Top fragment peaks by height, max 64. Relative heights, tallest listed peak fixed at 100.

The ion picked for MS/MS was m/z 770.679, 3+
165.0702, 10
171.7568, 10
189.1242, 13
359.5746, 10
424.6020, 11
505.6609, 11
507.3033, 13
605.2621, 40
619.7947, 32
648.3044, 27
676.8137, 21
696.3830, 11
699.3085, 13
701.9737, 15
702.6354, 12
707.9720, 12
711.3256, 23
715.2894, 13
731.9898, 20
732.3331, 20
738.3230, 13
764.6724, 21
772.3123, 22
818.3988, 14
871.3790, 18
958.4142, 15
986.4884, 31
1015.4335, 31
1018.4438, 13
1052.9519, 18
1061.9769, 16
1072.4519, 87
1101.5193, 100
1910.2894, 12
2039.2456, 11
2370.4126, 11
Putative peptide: DGSTLRTSPADHGGSVGSESGGSAV with a sodium ion in place of a proton (+21.982 Da); the site is not settled
Assignment confidence: 0.40
Competing matches: another sequence or form - 0.60
Peaks accounted for:
y2: 189.1242
y8: 715.2894
y9: 772.3123
y10: 871.3790
y11: 958.4142
y12: 1015.4335
y13: 1072.4519
y14^2: 605.2621
y24^3: 732.3331
b8: 818.3988
b10: 986.4884
b11: 1101.5193
b12^2: 619.7947
b13^2: 648.3044
b14^2: 676.8137
b15-H2O^2: 711.3256
b23-NH3^2: 1052.9519
p-H2O^3: 764.6724

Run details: The peptides result from digestion with Asp-N. Instrument used: Orbitrap Exploris 480. Fragmentation used: HCD.